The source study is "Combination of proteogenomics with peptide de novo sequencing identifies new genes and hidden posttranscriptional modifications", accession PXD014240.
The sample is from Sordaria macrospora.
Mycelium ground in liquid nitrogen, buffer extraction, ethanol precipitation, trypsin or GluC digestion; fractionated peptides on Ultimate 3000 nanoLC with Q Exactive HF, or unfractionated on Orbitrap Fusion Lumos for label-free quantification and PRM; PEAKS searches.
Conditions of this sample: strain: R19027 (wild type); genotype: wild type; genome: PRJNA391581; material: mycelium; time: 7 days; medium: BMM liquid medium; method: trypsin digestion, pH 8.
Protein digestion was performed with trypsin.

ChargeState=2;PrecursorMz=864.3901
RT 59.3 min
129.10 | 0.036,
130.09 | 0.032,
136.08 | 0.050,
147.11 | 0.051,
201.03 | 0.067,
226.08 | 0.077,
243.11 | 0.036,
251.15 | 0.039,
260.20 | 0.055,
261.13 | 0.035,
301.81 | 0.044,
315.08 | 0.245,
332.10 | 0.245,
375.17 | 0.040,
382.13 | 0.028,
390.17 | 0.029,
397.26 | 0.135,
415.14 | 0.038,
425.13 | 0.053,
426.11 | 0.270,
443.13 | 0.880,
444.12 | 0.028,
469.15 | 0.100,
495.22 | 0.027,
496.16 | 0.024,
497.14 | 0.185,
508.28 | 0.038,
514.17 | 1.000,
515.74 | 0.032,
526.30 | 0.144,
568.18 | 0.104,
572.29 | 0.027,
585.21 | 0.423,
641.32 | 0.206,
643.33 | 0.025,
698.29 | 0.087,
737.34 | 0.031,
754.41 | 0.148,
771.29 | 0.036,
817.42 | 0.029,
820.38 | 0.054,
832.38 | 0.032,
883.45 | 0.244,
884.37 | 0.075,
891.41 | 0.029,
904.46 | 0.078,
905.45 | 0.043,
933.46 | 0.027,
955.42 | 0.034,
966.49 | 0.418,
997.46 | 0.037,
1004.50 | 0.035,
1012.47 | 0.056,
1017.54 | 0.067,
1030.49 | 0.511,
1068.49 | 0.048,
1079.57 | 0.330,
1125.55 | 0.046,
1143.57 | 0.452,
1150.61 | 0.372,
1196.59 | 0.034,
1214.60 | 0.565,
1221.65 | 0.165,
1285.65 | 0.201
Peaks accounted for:
y1 +K 147.11
y2 +L 260.20
y3 +H 397.26
y4 +E 526.30
y5 +D 641.32
y6 +I 754.41
y7 +E 883.45
y8 +M(ox) 1030.49
y8 2+ 515.74
y9 +I 1143.57
y9 2+ 572.29
y10 +A 1214.60
y11 +A 1285.65
y11 2+ 643.33
b2 +C(pyrocam)G 201.03
b3 +N 315.08
b4 +Q 443.13
b5 +A 514.17
b6 +A 585.21
b7 +I 698.29
y1-H2O 129.10
y1-NH3 130.09
y4-H2O 508.28
y8-CH4SO 966.49
y8-H2O 1012.47
y9-CH4SO 1079.57
y10-CH4SO 1150.61
y11-CH4SO 1221.65
b4-H2O 425.13
b4-NH3 426.11
b5-H2O 496.16
b5-NH3 497.14
b6-NH3 568.18
a4 415.14
internal NQ 243.11
internal HL 251.15
internal IM(ox) 261.13
internal DEH 382.13
internal IM(ox)E 390.17
internal IDEH 495.22
Likeliest peptide: C(pyrocam)GNQAAIM(ox)EIDEHLK
Assignment confidence: leaning